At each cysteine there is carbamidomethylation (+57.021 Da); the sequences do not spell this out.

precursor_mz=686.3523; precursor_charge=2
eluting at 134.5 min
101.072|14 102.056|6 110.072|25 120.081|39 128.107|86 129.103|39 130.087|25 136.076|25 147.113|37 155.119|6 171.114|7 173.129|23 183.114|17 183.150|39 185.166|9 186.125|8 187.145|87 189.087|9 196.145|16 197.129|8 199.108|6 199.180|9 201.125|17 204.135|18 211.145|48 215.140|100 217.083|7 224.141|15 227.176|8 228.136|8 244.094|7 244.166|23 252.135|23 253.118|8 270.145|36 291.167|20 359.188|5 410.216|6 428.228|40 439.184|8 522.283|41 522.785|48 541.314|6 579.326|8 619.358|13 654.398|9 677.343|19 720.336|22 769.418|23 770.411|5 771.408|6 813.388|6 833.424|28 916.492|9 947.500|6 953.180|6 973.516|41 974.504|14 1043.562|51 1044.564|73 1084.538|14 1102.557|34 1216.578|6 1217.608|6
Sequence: [+42.0106]-INEGFDLLHSGK
Probability: 0.99
Formula: C61H94N16O20; Explained intensity: 41%; Cleavages seen: 10 of 11
Fragment ions:
- imm. E, 102.056
- imm. H, 110.072
- imm. F, 120.081
- a1, 128.107
- y1-H2O, 129.103
- y1-NH3, 130.087
- y1, 147.113
- y2-H2O, 186.125
- y2, 204.135
- b2-H2O, 252.135
- b2-NH3, 253.118
- b2, 270.145
- y3, 291.167
- y4-H2O, 410.216
- y4, 428.228
- b4-NH3, 439.184
- y5, 541.314
- y6, 654.398
- precursor-H2O++, 677.343
- y7, 769.418
- b7-H2O, 813.388
- y8, 916.492
- y9, 973.516
- y10-H2O, 1084.538
- y10, 1102.557

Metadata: Derived from Homo sapiens. Sample conditions: method: Q Exactive, LC-MS/MS. The digesting enzyme was trypsin. Spectra were acquired by HCD fragmentation.